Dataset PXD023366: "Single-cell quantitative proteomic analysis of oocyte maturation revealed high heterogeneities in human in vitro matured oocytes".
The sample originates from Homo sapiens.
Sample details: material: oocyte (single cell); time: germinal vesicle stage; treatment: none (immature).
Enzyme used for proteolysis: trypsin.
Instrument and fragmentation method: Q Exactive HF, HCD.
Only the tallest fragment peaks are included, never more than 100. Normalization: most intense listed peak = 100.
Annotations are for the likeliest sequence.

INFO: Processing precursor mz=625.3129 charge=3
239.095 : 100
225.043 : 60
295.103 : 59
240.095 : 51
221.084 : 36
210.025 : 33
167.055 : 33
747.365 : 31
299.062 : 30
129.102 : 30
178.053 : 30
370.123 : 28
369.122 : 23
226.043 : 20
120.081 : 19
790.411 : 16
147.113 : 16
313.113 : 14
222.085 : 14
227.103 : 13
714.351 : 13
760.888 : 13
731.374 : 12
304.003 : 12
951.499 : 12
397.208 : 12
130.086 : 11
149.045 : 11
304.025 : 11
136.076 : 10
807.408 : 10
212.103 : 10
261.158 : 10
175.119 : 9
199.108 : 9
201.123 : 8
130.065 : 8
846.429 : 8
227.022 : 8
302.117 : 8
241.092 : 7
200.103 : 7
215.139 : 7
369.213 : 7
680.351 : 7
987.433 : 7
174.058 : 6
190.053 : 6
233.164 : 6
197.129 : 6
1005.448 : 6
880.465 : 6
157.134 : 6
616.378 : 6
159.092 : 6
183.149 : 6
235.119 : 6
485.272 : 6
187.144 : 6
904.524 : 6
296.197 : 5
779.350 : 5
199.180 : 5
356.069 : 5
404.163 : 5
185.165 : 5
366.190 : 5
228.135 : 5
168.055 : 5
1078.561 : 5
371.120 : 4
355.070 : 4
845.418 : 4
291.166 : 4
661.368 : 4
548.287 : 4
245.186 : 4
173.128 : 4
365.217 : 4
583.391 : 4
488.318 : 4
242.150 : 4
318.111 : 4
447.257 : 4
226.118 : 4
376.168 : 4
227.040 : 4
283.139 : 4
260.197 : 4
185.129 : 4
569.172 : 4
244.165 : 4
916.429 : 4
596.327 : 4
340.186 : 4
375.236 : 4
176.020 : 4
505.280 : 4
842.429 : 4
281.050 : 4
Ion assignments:
129.10 → y1-H2O
130.09 → y1-NH3
147.11 → y1
174.06 → b1
261.16 → y2
302.12 → b2
366.19 → y6^2
505.28 → y4
714.35 → y6-NH3
731.37 → y6
842.43 → y14-NH3^2
845.42 → y7
916.43 → b7
Putative peptide: (ac)-MQLKPM(ox)EINPEMLNK
Confidence: 85%
Lower-ranked matches: (ac)-M(ox)QLKPMEINPEMLNK - 5%
These differ only in where the modification sits.
Elemental formula: C80H136N20O25S3; Matched intensity: 11%; Taxon: Homo sapiens; Stretches of unproven order: L3-E7, P10-E11, M12-L13